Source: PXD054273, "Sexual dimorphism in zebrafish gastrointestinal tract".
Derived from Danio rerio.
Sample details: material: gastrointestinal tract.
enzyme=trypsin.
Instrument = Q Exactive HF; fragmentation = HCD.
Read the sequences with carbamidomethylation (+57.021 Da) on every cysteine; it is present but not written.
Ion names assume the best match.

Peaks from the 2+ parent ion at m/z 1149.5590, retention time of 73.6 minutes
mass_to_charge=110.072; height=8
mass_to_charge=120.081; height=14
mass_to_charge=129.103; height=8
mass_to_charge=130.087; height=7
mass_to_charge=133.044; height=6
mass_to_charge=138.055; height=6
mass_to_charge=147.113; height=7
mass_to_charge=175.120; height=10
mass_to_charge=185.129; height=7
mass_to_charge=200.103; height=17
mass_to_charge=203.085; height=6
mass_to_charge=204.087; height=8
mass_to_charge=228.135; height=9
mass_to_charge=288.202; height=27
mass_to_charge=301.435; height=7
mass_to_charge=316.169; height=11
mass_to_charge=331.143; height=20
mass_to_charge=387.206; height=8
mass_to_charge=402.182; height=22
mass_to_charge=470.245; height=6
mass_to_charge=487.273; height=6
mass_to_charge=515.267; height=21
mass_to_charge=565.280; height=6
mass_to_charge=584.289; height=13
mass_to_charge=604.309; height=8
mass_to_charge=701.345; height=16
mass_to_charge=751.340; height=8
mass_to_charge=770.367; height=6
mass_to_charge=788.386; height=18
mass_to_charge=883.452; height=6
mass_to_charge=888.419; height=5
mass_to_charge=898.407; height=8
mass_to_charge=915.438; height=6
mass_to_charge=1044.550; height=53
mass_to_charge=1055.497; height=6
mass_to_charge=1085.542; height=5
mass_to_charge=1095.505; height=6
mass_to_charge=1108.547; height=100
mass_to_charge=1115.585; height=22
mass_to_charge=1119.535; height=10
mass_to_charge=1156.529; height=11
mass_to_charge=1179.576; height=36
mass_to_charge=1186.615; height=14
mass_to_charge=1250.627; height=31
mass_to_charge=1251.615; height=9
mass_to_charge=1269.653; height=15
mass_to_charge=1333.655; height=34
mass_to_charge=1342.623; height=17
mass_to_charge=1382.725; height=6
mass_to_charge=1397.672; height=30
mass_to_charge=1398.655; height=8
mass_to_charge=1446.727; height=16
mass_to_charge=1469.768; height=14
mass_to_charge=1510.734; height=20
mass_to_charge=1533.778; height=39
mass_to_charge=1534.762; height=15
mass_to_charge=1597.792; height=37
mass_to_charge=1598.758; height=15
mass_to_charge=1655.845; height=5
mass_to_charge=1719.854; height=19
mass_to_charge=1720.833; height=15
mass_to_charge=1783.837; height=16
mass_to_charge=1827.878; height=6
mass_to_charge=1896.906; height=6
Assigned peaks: imm. F (120.081); y_1 (175.120); internal-AL (185.129); b_2 (200.103); internal-MA (203.085); y_2 (288.202); internal-MAL (316.169); b_3 (331.143); internal-LWS (387.206); b_4 (402.182); a_5 (487.273); b_5 (515.267); y_5 (604.309); b_6 (701.345); y_6 (751.340); b_7-H2O (770.367); b_7 (788.386); b_8-H2O (883.452); y_7 (898.407); y_9-CH4SO (1044.550); y_9 (1108.547); y_10-CH4SO (1115.585); b_10 (1119.535); y_10 (1179.576); y_11 (1250.627); y_12-CH4SO (1333.655); y_12 (1397.672); y_13 (1510.734); y_14-CH4SO (1533.778); y_14 (1597.792); y_15-CH4SO (1719.854); y_15 (1783.837); y_16 (1896.906)
Proposed sequence: AQMALWSIM[Oxidation]AAPLFM[Oxidation]SNDLR
Estimated probability: 0.99
Alternatives: nothing close
Modifications: oxidation on M9 and oxidation on M15; Molecular formula: C101H160N26O29S3; Mass error: +1.2 ppm; Share of listed intensity explained: 71%; Bonds covered: 15 of 19; Protein match: Alpha-galactosidase (naga, A0A0R4IJL2); Position in protein: 269-288